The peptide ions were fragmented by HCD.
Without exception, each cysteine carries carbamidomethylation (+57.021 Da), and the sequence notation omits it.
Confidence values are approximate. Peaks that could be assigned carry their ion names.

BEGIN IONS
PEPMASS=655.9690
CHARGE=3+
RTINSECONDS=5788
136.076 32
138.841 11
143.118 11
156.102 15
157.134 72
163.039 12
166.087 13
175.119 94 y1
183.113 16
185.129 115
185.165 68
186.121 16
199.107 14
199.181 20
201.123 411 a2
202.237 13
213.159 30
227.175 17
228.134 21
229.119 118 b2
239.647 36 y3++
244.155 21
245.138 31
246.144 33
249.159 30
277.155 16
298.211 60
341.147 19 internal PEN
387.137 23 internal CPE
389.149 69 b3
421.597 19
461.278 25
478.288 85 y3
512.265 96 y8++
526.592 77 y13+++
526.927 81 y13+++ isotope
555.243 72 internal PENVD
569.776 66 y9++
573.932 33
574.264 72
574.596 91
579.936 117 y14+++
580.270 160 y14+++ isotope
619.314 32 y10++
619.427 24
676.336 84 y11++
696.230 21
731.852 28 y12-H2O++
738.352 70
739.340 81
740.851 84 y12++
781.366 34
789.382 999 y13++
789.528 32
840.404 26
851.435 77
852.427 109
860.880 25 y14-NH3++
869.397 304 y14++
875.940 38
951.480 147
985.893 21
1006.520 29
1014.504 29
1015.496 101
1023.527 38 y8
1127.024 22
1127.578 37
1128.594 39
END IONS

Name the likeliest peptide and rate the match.
DICPENVDISETDFRR
Confidence: 0.99